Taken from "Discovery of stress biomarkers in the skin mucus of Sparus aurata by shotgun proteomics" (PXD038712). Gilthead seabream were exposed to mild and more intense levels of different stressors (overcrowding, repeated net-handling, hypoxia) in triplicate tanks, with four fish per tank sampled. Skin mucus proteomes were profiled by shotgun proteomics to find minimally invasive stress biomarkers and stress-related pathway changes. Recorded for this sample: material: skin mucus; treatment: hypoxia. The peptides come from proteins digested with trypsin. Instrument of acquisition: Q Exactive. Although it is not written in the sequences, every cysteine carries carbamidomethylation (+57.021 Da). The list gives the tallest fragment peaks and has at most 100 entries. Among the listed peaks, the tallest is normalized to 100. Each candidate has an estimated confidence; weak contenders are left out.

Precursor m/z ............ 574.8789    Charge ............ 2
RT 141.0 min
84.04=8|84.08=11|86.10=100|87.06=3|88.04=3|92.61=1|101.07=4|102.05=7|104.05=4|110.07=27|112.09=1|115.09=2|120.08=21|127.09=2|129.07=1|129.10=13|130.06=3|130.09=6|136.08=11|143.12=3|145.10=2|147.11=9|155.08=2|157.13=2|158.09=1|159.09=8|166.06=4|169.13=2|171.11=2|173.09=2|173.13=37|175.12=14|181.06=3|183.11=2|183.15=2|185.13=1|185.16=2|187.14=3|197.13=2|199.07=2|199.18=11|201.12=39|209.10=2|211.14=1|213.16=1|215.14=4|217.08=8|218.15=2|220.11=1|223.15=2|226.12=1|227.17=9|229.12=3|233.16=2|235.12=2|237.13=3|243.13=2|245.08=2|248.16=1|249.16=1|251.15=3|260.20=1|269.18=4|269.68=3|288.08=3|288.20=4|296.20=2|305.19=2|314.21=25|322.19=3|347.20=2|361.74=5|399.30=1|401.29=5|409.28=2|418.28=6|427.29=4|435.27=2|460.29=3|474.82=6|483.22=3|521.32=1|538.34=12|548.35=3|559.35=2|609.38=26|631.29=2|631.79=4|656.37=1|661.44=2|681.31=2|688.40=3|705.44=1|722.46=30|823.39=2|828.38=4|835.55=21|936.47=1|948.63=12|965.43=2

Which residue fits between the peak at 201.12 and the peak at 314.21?
Observed 113.09, residue mass 113.08, matched to leucine or isoleucine (L/I).

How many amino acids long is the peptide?
Number of residues: 10.

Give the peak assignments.
86.10 immonium L/I, 201.12 b2, 173.13 a2, 722.46 y6, 110.07 immonium H, 609.38 y5, 314.21 b3, 835.55 y7, 175.12 y1, 948.63 y8, 538.34 y4, 199.18 int(LL-CO), 227.17 int(LL), 418.28 y7++, 474.82 y8++, 361.74 y6++, 401.29 y3, 427.29 b4, 288.20 y2, 322.19 int(LAH), 251.15 int(HL), 296.20 b3-H2O, 305.19 y5++, 183.11 b2-H2O, 209.10 int(AH), 409.28 b4-H2O, 157.13 int(LA-CO), 435.27 int(LLAH), 223.15 int(HL-CO), 158.09 y1-NH3, 112.09 immonium R-NH3, 399.30 a4, 185.13 int(LA), 705.44 y6-NH3, 521.32 y4-NH3

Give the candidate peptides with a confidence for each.
SLLLLAHLIR
ID confidence: 0.99
Alternative assignments: -